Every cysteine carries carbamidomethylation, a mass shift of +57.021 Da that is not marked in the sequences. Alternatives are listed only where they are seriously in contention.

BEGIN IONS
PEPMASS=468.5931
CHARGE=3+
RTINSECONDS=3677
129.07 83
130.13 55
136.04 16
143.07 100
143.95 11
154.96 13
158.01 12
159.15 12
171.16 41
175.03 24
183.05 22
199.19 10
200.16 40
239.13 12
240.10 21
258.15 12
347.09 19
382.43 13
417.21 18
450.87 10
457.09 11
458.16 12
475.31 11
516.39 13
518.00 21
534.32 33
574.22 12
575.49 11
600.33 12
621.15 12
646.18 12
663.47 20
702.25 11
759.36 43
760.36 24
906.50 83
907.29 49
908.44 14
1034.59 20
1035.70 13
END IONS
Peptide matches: {"AVAQKFGGEVELR": "99%"}
Calculated mass: 1402.7569 Da
Precursor mass error: +0.4 ppm
Matched intensity: 41%
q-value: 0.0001
Source protein: Ribose-5-phosphate isomerase (Rpia, P47968)
Position in protein: 221-233
Protein's organism: Mus musculus
Annotated peaks:
mz,ion
175.03,y1
417.21,y3
516.39,y4
906.50,y8
1034.59,y9
518.00,y9^2
171.16,b2
158.01,y1-NH3
143.07,a2
702.25,y6 or b7
759.36,y7 or b8
1035.70,y9 iso1

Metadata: Organism: Mus musculus. Digested with trypsin. Fragment tolerance: 0.5 m/z.